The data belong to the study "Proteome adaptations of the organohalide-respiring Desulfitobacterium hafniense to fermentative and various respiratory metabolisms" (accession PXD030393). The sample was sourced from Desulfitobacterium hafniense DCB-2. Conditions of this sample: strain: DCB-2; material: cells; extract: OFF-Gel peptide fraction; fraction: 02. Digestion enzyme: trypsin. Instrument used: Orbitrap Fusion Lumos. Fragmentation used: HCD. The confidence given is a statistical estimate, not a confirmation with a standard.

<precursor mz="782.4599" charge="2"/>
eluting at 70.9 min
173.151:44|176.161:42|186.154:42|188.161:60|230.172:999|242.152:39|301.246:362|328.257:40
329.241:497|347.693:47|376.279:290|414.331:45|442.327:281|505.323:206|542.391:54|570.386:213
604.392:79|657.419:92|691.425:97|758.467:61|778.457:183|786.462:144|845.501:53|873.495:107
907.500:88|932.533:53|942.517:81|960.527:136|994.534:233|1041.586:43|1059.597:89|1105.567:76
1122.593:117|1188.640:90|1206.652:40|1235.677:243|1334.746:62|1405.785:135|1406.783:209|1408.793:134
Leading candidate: [TMT6plex]-VLQSESSVEK[TMT6plex]
Match probability: 99%
Formula: C62[13C]8H120N14[15N]2O23
Calculated monoisotopic mass: 1562.8921 Da
Mass error: +8.4 ppm
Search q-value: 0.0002
From protein: Uncharacterized protein (Dhaf_2923, B8FYM3)
Residues: 69-78
Observed mass: 1562.905 Da
Annotated peaks:
173.151:44 (?)|176.161:42 (?)|186.154:42 (?)|188.161:60 (?)|230.172:999 (intact tag)|242.152:39 (int. LQ)|301.246:362 (a1)|328.257:40 (?)
329.241:497 (b1)|347.693:47 (?)|376.279:290 (y1)|414.331:45 (a2)|442.327:281 (b2)|505.323:206 (y2)|542.391:54 (a3)|570.386:213 (b3)
604.392:79 (y3)|657.419:92 (b4)|691.425:97 (y4)|758.467:61 (a5)|778.457:183 (y5)|786.462:144 (b5)|845.501:53 (a6)|873.495:107 (b6)
907.500:88 (y6)|932.533:53 (a7)|942.517:81 (b7-H2O)|960.527:136 (b7)|994.534:233 (y7)|1041.586:43 (b8-H2O)|1059.597:89 (b8)|1105.567:76 (y8-NH3)
1122.593:117 (y8)|1188.640:90 (b9)|1206.652:40 (?)|1235.677:243 (y9)|1334.746:62 (?)|1405.785:135 (?)|1406.783:209 (?)|1408.793:134 (?)